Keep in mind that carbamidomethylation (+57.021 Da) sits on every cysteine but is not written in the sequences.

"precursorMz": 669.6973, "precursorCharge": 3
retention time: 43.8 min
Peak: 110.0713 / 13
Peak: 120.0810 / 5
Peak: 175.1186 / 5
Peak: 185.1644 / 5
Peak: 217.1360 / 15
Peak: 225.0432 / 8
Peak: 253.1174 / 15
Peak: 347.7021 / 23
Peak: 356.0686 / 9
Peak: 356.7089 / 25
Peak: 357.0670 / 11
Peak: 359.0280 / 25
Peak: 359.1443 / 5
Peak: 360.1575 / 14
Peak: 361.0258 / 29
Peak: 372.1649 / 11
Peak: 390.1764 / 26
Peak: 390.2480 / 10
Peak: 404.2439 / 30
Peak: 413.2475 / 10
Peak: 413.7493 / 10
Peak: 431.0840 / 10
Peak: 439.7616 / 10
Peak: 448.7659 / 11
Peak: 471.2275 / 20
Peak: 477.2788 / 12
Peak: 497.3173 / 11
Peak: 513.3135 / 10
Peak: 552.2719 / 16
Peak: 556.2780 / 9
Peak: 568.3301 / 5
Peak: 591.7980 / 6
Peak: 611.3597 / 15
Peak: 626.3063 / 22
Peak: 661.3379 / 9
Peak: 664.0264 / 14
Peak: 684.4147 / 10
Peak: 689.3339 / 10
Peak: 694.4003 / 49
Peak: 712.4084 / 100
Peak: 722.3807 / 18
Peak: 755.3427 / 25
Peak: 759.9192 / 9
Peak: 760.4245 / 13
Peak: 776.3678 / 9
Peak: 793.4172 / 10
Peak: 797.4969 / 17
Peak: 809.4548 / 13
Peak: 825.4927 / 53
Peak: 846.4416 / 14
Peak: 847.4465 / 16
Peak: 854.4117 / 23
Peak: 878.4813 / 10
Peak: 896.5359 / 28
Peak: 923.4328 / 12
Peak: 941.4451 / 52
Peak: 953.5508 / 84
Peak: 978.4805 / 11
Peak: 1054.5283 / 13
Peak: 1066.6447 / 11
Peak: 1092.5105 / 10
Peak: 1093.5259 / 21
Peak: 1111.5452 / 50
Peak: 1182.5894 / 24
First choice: RVAGLGGTLAGLSVEHVHSF - 99%
PTMs: none
Formula: C89H143N27O26
Precursor error: +0.2 ppm
Matched intensity: 74%
Bond coverage: 13 of 19
Protein: Bcl-2-like protein 12 (BCL2L12, Q9HB09)
Protein's organism: Homo sapiens
Order taken from the database: R1-L5, S19-F20
Fragment matches: [(110.0713, "imm. H"), (120.0810, "b2-NH3^2+"), (253.1174, "y2"), (347.7021, "b8-H2O^2+"), (356.7089, "b8^2+"), (372.1649, "y3-H2O"), (390.1764, "y3"), (404.2439, "b9-H2O^2+"), (413.2475, "b9^2+"), (413.7493, "b9^2+ isotope"), (439.7616, "b10-H2O^2+"), (448.7659, "b10^2+"), (471.2275, "y8^2+"), (477.2788, "b11^2+"), (497.3173, "b5"), (556.2780, "y10^2+"), (568.3301, "b13-H2O^2+"), (591.7980, "y11^2+"), (611.3597, "b7"), (626.3063, "y5"), (664.0264, "prec-NH3^3+"), (684.4147, "a8"), (694.4003, "b8-H2O"), (712.4084, "b8"), (755.3427, "y6"), (759.9192, "b16^2+"), (760.4245, "b16^2+ isotope"), (797.4969, "a9"), (809.4548, "b17^2+"), (825.4927, "b9"), (854.4117, "y7"), (896.5359, "b10"), (923.4328, "y8-H2O"), (941.4451, "y8"), (953.5508, "b11"), (1054.5283, "y9"), (1066.6447, "b12"), (1111.5452, "y10"), (1182.5894, "y11")]

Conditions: Derived from Homo sapiens. Fragmentation type: HCD.